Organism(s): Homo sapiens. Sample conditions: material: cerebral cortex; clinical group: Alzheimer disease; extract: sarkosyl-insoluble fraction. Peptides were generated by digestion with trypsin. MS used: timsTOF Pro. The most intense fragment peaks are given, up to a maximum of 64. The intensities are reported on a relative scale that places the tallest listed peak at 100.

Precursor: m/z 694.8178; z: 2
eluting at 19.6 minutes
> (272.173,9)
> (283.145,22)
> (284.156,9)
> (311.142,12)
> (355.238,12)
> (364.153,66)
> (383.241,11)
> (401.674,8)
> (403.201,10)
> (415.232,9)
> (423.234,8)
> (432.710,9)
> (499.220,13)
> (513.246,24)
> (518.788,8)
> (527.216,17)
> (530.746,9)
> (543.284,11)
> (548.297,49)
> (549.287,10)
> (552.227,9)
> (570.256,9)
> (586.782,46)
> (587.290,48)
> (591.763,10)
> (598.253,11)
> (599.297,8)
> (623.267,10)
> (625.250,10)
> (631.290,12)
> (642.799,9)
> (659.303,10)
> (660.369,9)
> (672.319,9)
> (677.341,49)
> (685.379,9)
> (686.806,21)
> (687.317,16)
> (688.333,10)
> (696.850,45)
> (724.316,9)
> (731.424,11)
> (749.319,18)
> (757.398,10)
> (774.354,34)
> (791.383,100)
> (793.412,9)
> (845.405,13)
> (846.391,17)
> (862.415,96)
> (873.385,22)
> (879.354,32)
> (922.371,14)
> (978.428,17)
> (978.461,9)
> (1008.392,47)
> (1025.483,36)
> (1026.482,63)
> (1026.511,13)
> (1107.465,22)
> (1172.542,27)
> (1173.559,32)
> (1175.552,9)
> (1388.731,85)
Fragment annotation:
- 364.153: b(3)
- 499.220: a(4)
- 513.246: y(8)^2
- 527.216: b(4)
- 548.297: y(4)
- 570.256: a(5)
- 586.782: y(9)^2
- 598.253: b(5)
- 642.799: y(10)-NH3^2
- 677.341: y(5)
- 774.354: y(6)-NH3
- 791.383: y(6)
- 845.405: y(7)-NH3
- 862.415: y(7)
- 1025.483: y(8)
- 1172.542: y(9)
Proposed peptide: SEFYANEAC[+71.0371]KR (0.99)
Chemical formula: C59H89N17O20S
Precursor error: +1.4 ppm
Share of listed intensity explained: 42%
Bond coverage: 6 of 10
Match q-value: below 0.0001
Precursor neutral mass: 1387.621 Da
Residues the ladder does not order: S1-E2, A8-R11